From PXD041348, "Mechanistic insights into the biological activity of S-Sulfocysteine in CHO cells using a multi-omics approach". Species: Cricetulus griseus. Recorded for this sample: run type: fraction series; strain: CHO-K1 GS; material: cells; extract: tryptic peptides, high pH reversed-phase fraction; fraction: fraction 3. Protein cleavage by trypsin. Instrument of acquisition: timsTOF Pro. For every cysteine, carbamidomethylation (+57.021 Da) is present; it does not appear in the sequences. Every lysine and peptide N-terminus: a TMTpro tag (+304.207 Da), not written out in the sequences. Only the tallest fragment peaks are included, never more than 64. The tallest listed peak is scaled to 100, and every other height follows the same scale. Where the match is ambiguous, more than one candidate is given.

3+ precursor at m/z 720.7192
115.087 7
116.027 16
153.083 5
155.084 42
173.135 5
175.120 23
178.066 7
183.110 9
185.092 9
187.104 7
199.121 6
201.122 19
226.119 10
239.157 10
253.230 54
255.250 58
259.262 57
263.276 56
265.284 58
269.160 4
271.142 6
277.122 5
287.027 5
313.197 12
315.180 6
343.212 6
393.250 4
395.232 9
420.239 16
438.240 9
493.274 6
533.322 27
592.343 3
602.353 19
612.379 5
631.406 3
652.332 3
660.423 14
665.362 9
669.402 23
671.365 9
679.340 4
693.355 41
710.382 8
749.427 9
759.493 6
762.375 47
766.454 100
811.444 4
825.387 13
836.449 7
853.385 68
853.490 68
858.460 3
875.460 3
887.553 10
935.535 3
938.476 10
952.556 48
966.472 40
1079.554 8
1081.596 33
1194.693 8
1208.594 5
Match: DLCCLLEVSPGPQLVR (prob. 99%)
Elemental formula: C87[13C]7H159N23[15N]2O28S2
Share of listed intensity explained: 48%
Bonds covered: 12 of 15
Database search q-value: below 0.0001
Source protein: Protein PML (A0A8C2LMX5)
Residues: 746-761
Species: Cricetulus griseus
Observed mass: 2159.136 Da
Residues the ladder does not order: P12-V15
Interpreted peaks: {"175.12": "y1", "185.09": "internal SP", "226.12": "internal PQ", "420.24": "b1", "493.27": "internal PGPQL", "533.32": "b2", "592.34": "internal PGPQLV", "612.38": "y5", "665.36": "a3", "669.40": "y6", "693.36": "b3", "749.43": "y7-NH3", "766.45": "y7", "825.39": "a4", "853.39": "b4", "853.49": "y8", "935.54": "y9-NH3", "938.48": "a5", "952.56": "y9", "966.47": "b5", "1079.55": "b6", "1081.60": "y10", "1194.69": "y11", "1208.59": "b7"}